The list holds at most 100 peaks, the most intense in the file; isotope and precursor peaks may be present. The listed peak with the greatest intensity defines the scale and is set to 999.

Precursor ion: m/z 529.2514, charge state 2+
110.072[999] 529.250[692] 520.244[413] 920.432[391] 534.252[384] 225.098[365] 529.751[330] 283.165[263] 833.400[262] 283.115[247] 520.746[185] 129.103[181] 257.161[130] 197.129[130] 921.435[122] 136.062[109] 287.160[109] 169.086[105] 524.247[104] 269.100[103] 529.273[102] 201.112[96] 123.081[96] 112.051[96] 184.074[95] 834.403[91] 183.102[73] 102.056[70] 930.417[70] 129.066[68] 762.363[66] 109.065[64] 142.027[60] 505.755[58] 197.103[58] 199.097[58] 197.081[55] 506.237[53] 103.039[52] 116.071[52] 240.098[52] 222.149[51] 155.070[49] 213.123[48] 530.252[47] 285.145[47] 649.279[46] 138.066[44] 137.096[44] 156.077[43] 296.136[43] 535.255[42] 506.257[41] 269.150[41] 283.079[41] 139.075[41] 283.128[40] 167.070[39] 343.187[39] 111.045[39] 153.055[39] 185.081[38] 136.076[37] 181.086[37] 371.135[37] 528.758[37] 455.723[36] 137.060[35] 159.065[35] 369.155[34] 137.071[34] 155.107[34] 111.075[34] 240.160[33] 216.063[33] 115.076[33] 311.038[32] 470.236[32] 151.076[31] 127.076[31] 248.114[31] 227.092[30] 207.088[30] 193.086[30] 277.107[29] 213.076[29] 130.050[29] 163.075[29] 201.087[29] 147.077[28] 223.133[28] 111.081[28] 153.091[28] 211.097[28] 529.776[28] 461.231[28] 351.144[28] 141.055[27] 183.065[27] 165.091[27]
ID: HSALDTREE
How sure: almost certain, 99%
Formula: C42H68N14O18; Monoisotopic mass: 1056.4836 Da; Share of listed intensity explained: 53%; Backbone bonds with an ion: 6 of 8; Protein's organism: Mus musculus
Marked peaks:
immonium H: 110.072
parent++: 529.250
parent-H2O++: 520.244
y(8)+: 920.432
y(4)+: 534.252
b(2)+: 225.098
parent++ 13C: 529.751
y(7)+: 833.400
parent-H2O++ 13C: 520.746
y(8)+ 13C: 921.435
b(5)+: 524.247
y(7)+ 13C: 834.403
immonium E: 102.056
y(6)+: 762.363
a(2)+: 197.103
b(5)-H2O+: 506.237
parent++ 13C2: 530.252
y(5)+: 649.279
b(3)+: 296.136
y(4)+ 13C: 535.255
b(8)++: 455.723
immonium H 13C: 111.075
b(2)-H2O+: 207.088
y(1)-H2O+: 130.050

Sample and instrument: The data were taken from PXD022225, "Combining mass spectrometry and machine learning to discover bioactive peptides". Sample: Mus musculus. Sample details: material: brain; strain: C57BL/KS; genotype: Lepr db/+; health: lean control; time: age 15 weeks. The samples were not digested with a protease. Fragmentation = HCD.